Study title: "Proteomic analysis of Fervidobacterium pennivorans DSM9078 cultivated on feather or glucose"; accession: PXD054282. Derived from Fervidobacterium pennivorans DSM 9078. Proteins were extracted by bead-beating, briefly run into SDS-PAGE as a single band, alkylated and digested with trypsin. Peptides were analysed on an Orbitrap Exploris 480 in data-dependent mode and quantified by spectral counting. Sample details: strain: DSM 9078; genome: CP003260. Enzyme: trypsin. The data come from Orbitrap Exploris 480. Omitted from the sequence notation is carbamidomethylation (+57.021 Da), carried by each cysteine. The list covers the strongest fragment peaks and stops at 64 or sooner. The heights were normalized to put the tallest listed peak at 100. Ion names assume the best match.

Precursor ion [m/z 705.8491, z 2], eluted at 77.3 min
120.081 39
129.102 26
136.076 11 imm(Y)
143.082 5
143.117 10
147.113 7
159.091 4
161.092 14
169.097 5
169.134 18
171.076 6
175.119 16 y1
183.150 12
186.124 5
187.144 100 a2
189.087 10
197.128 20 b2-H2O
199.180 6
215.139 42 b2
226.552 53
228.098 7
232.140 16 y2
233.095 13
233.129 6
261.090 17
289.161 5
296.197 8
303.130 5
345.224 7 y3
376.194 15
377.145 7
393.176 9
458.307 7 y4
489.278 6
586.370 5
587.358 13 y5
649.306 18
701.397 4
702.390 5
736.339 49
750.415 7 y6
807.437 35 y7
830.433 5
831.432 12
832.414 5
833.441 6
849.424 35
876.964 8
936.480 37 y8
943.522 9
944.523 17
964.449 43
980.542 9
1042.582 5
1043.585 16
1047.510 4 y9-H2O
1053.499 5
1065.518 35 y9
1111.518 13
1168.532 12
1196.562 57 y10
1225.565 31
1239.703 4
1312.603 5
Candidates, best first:
- TIMEEGYELIGR	near certain, 99%
Modifications: none
Calculated mass: 1409.6861 Da
Precursor mass error: -1.7 ppm
Intensity explained: 39%
Bond coverage: 10 of 11
Protein match: Hydrogenase, Fe-only (Ferpe_0292, H9UA90)
Species: Fervidobacterium pennivorans
Precursor neutral mass: 1409.684 Da
Peptide ends: one end was not made by the enzyme